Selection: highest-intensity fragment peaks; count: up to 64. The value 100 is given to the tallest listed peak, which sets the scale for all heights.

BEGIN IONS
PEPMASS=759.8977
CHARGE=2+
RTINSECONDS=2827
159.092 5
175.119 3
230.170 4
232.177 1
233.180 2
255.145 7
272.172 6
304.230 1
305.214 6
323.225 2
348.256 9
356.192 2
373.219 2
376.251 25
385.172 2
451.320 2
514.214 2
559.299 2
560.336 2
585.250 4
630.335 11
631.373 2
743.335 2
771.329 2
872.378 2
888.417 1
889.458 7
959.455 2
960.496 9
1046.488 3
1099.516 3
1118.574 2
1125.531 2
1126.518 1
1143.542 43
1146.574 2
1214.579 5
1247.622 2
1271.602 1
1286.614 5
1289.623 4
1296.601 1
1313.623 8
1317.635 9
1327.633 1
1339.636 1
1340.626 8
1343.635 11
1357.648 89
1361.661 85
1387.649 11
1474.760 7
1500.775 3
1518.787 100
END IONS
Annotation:
- 175.12: y1
- 272.17: y2
- 373.22: y3
- 559.30: y4
- 630.34: y5
- 888.42: y7
- 959.46: y8
- 1046.49: y9
- 1143.54: y10
- 376.25: b1
- 560.34: b3
- 631.37: b4
- 889.46: b6
- 960.50: b7
- 1146.57: b8
- 1247.62: b9
- 255.15: y2-NH3
- 356.19: y3-NH3
- 1125.53: y10-H2O
- 1126.52: y10-NH3
- 348.26: a1
- 1118.57: a8
- 1518.79: p
- 385.17: internal PSAE
- 514.21: internal PSAEE
- 585.25: internal PSAEEA
- 159.09: imm. W
- 305.21: cleaved tag
Proposed sequence: (tmtpro)-APSAEEAWTPR (0.99)
PTMs: a TMTpro tag on the N-terminus; Calculated monoisotopic mass: 1517.7799 Da; Precursor error: +0.6 ppm; Explained intensity: 49%; Cleavages seen: 9 of 10; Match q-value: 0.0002; Measured neutral mass: 1517.781 Da

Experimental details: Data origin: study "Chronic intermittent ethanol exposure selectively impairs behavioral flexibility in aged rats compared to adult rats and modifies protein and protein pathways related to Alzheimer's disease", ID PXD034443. This sample is of Rattus norvegicus origin. Sample details: material: hippocampus; time: aged (70 weeks old at start); tmt mix: ethanol gavage and water gavage rats; fraction: 16. Digested with trypsin. Analysis was carried out on Q Exactive HF.